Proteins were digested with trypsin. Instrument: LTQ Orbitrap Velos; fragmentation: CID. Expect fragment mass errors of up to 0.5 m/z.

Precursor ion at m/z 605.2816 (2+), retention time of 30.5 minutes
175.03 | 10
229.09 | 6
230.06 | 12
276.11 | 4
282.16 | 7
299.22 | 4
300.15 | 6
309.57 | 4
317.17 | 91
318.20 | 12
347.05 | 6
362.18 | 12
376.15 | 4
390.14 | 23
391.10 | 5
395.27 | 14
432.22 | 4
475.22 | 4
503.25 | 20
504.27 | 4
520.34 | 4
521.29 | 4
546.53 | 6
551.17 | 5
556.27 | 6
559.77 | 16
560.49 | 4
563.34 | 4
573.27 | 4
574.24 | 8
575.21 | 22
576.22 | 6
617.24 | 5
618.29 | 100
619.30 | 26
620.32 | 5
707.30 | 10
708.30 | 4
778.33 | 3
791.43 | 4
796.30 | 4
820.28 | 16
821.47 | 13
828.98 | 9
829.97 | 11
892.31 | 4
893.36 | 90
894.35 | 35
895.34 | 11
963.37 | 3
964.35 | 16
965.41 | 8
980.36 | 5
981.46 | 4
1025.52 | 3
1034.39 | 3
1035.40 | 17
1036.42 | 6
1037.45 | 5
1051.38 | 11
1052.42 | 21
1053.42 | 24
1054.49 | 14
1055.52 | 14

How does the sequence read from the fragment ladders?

The precursor's neutral mass is 1208.549 Da, given m/z 605.2816 and charge 2+.

With water plus a proton (19.018) as the starting point, the y ladder from the C-terminus reads:
y1 175.03: +156.01 = R
y3 317.17: +142.14 = a gap consistent with A + A
y4 432.22: +115.05 = D
y6 707.30: +275.08 = a gap (could be C(+57.02) + D, or F + Q, or M(+15.99) + Q, in either order)
y7 820.28: +112.98 = L/I
How far from the last y ion to MH+? 389.28 = C(+57.02) with the terminal +229.16

b ladder (N-terminus first), start = proton (1.007):
b1 390.14: +389.13 = C(+57.02) with the terminal +229.16
b2 503.25: +113.11 = L/I
b3 618.29: +115.04 = D
b4 778.33: +160.04 = C(+57.02)
b5 893.36: +115.03 = D
b6 964.35: +70.99 = A
b7 1035.40: +71.05 = A
Delta mass, final b ion to full peptide (MH+ minus water): 156.15 = R

Sequence matched: [+229.1629]-C[+57.0215]LDC[+57.0215]DAAR (theoretical mass 1208.548 Da). Caveat: nothing in these steps tells L from I.

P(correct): 99%
Annotation:
175.03	y(1)
229.09	y(2)-NH3
299.22	y(3)-H2O
300.15	y(3)-NH3
317.17	y(3)
362.18	a(1)
390.14	b(1)
391.10	b(1) M+1
432.22	y(4)
475.22	a(2)
503.25	b(2)
504.27	b(2) M+1
574.24	y(5)-H2O
575.21	y(5)-NH3
576.22	y(5)-NH3 M+1
618.29	b(3)
619.30	b(3) M+1
707.30	y(6)
708.30	y(6) M+1
778.33	b(4)
820.28	y(7)
893.36	b(5)
894.35	b(5) M+1
964.35	b(6)
965.41	b(6) M+1
1035.40	b(7)
1036.42	b(7) M+1